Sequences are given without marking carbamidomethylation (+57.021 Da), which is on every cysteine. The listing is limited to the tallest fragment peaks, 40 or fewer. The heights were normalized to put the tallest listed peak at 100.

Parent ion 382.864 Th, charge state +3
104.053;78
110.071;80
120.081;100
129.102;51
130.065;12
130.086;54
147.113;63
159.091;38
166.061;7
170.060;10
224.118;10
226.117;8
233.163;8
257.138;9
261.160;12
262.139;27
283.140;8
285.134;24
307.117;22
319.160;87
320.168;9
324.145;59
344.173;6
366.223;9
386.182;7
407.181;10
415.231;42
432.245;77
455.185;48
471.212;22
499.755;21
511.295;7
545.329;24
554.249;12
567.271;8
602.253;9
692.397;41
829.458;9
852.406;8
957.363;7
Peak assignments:
147.113,y1
262.139,y2
319.160,y3
432.245,y4
545.329,y5
692.397,y6
829.458,y7
415.231,y7^2
455.185,b3
602.253,b4
129.102,y1-18
130.086,y1-17
499.755,y8-17^2
233.163,internal-FL-28
257.138,internal-HF-28
261.160,internal-FL
285.134,internal-HF
324.145,internal-WH
471.212,internal-WHF
104.053,immonium M
110.071,immonium H
120.081,immonium F
159.091,immonium W
Possible sequences:
#1 MWHFLLGDK	99%
Modifications: none
Elemental formula: C55H79N13O12S
Theoretical neutral mass: 1145.5692 Da
Source protein: NADH dehydrogenase [ubiquinone] 1 alpha subcomplex subunit 10, mitochondrial (NDUFA10, O95299)
Organism: Homo sapiens
Precursor neutral mass: 1145.570 Da
Order not fixed by the main ion series: M1-W2

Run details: The material is from Homo sapiens. The sample: material: cultured cells; method: SILAC triplex (light, medium, heavy), Q Exactive HCD DDA; mixed cell types: embryonic stem cells, embryonic stem cell-derived MSC, bone marrow-derived MSC; extract: nuclear protein fraction; fraction: 7. Precursors were fragmented using HCD.